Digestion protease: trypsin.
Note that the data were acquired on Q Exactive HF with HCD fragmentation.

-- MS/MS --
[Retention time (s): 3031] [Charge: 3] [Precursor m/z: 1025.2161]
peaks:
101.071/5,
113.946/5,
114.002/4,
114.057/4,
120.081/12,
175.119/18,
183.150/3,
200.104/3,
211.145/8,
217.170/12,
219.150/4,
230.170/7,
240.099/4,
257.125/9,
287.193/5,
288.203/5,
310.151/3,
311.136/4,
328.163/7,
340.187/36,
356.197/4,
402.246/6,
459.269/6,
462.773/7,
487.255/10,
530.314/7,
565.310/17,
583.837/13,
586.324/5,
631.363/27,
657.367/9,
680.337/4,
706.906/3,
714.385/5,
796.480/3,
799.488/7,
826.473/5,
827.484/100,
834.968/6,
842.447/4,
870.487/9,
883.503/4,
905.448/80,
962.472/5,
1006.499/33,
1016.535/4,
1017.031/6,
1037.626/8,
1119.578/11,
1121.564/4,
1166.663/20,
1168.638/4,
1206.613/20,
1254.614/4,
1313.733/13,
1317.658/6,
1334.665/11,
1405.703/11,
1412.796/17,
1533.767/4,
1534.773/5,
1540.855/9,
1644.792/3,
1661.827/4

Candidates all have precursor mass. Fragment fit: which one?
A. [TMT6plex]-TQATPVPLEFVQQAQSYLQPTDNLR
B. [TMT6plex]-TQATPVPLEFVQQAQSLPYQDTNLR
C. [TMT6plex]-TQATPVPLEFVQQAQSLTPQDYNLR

Option C, [TMT6plex]-TQATPVPLEFVQQAQSLTPQDYNLR. The b and y ions that match come to 18 for A, 19 for B and 21 for C.

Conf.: firm, 99%
Assignments: {"101.071": "immonium Q", "120.081": "immonium F", "175.119": "y1", "183.150": "int. PL-CO", "200.104": "int. QA", "211.145": "int. PL", "230.170": "tag ion", "257.125": "int. QQ", "288.203": "y2", "328.163": "int. QQA", "340.187": "int. PLE", "402.246": "y3", "487.255": "int. PLEF", "530.314": "b3", "565.310": "y4", "586.324": "int. PLEFV", "631.363": "b4", "680.337": "y5", "714.385": "int. PLEFVQ", "799.488": "a6", "827.484": "b6", "905.448": "y7", "1006.499": "y8", "1037.626": "b8", "1119.578": "y9", "1166.663": "b9", "1206.613": "y10", "1313.733": "b10", "1334.665": "y11", "1405.703": "y12", "1412.796": "b11", "1533.767": "y13", "1534.773": "y13 M+1", "1540.855": "b12", "1644.792": "y14-NH3", "1661.827": "y14"}